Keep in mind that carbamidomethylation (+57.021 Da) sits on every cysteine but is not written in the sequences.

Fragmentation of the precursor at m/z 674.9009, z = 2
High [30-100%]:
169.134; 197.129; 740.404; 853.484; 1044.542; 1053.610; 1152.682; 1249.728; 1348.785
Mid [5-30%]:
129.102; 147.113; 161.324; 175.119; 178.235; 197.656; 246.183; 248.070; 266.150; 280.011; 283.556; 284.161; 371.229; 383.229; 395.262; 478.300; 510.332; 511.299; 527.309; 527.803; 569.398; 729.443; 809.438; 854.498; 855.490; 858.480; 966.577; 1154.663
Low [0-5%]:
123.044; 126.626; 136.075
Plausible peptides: {"VPVSILTQHQVK": "99%"}
Modifications: none
Formula: C61H105N17O17
Calculated monoisotopic mass: 1347.7874 Da
Bonds covered: 9 of 11
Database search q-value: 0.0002
Neutral mass: 1347.787 Da
Stretches of unproven order: T7-Q8, H9-Q10
Labelled peaks: {"129.102": "y1-H2O", "147.113": "y1", "169.134": "a2", "197.129": "b2", "246.183": "y2", "266.150": "internal PVS-H2O", "284.161": "internal PVS", "383.229": "b4", "478.300": "b5-H2O", "510.332": "internal PVSIL", "511.299": "y4", "527.309": "y9²⁺", "740.404": "y6", "853.484": "y7", "966.577": "y8", "1053.610": "y9", "1152.682": "y10", "1249.728": "y11"}

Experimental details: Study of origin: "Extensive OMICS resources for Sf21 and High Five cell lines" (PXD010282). Species listed for the study: Spodoptera frugiperda and Trichoplusia ni. Conditions of this sample: strain: High Five; material: cells; extract: tryptic peptides, high pH reversed-phase prefractionated; method: MaxQuant Andromeda peak list, HCD FTMS. Digestion was done with trypsin. Multiply charged fragments may be listed at their singly charged m/z, since the data were charge-deconvoluted.